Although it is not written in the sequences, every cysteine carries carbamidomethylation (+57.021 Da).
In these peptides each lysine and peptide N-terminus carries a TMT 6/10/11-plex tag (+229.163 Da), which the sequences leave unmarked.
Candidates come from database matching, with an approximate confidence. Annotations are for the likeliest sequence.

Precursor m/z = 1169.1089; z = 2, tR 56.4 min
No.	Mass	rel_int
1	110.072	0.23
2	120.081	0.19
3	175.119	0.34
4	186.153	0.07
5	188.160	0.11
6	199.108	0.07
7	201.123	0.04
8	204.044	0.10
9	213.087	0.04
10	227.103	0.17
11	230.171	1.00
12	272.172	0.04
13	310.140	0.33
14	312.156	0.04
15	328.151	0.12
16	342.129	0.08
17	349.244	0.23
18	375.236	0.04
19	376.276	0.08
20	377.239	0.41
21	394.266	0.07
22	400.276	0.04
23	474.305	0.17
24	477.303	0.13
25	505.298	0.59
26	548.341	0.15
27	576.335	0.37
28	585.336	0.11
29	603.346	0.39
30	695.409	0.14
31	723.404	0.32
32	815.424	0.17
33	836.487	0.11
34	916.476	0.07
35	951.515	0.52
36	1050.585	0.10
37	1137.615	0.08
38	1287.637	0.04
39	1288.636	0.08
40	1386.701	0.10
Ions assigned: 175.119 (y1 +R), 375.236 (y3 +TV), 474.305 (y4 +V), 603.346 (y5 +E), 815.424 (y7 +PD), 916.476 (y8 +T), 1287.637 (y11 +SHF), 1386.701 (y12 +V), 377.239 (b1 +F), 505.298 (b2 +Q), 576.335 (b3 +A), 723.404 (b4 +F), 836.487 (b5 +L), 951.515 (b6 +D), 1050.585 (b7 +V), 1137.615 (b8 +S), 585.336 (y5-H2O), 349.244 (a1), 477.303 (a2), 548.341 (a3), 695.409 (a4), 199.108 (internal TP), 201.123 (internal VT), 213.087 (internal PD), 342.129 (internal PDE), 110.072 (Imm-H), 120.081 (Imm-F), 230.171 (tag ion)
Candidate peptides:
#1 FQAFLDVSHFTPDEVTVR, probability 0.99
Share of listed intensity explained: 83% | Backbone bonds with an ion: 14 of 17 | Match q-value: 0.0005 | Measured neutral mass: 2336.203 Da | Residues the ladder does not order: H9-F10, P12-D13, T16-V17

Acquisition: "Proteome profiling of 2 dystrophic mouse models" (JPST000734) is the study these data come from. Species of origin: Mus musculus. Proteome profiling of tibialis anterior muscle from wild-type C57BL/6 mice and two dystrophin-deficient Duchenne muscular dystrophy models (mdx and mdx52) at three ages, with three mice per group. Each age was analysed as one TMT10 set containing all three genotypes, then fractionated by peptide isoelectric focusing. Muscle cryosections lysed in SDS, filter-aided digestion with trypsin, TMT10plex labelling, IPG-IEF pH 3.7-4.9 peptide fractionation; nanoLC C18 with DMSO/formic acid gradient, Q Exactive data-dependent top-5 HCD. Sample conditions: strain: C57BL/6 background; material: tibialis anterior muscle; health: mixed: healthy and Duchenne muscular dystrophy models; multiplexed genotypes: wild type, mdx, mdx52 (3 mice each); fraction: IEF fraction 47. The protease here was trypsin. For these measurements the instrument was Q Exactive and fragmentation was done by HCD.